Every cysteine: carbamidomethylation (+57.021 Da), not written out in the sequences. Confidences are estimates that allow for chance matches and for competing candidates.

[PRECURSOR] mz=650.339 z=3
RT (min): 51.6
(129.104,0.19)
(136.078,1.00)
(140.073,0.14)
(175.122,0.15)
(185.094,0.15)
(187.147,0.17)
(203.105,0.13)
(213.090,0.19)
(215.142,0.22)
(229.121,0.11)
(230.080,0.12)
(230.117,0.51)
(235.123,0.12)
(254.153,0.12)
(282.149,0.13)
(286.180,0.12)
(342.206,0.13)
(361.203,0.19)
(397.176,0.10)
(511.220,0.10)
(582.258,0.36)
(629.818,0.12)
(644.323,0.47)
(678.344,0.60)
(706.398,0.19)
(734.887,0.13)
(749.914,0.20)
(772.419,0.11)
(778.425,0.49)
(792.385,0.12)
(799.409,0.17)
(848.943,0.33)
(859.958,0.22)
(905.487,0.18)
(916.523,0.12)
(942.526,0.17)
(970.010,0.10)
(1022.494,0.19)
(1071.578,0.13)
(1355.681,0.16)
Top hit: ETYGSLNLEGLKPGEWR (confidence 0.99)
PTMs: none
Elemental formula: C87H133N23O28
Theoretical neutral mass: 1947.9690 Da
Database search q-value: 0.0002
Protein's organism: Carnobacterium maltaromaticum
Precursor neutral mass: 1947.995 Da
What each peak is: 136.078 = imm(Y), 778.425 = y14++, 644.323 = y5, 859.958 = y15++, 749.914 = y13++, 361.203 = y2, 706.398 = y12++, 213.090 = b2-H2O, 942.526 = y8, 175.122 = y1, 1071.578 = y9, 203.105 = a2, 772.419 = y6

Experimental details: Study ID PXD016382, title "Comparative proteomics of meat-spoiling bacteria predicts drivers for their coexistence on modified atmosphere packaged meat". Sample conditions: material: bacterial cells; medium: meat simulation medium; time: exponential growth phase. Enzyme: trypsin. MS instrument: Q Exactive HF-X | fragmentation: HCD.